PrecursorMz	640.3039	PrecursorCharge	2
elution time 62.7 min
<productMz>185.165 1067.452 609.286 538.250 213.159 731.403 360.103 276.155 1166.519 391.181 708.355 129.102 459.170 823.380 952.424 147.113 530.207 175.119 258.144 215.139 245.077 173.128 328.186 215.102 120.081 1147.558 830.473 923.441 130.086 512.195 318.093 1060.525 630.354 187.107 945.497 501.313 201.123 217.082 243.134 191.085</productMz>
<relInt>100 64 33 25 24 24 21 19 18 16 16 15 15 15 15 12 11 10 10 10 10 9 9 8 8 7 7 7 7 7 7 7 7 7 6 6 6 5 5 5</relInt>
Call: IVDEDVAFDEK (very high, 99%)
Bonds covered: 10 of 10 | Precursor neutral mass: 1278.593 Da | Stretches of unproven order: none
Peak identities: a2 at 185.165, y9 at 1067.452, y5 at 609.286, y4 at 538.250, b2 at 213.159, internal DED at 360.103, y2 at 276.155, y10 at 1166.519, y3 at 391.181, y6 at 708.355, y1-H2O at 129.102, internal VDED at 459.170, y7 at 823.380, y8 at 952.424, y1 at 147.113, y2-H2O at 258.144, internal DE at 245.077, b3 at 328.186, internal VD at 215.102, immonium F at 120.081, y1-NH3 at 130.086, internal VD-CO at 187.107, internal DE-CO at 217.082

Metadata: The sample was obtained from Marchantia polymorpha. Peptides were generated by digestion with trypsin. Acquired on Orbitrap Exploris 480 with HCD.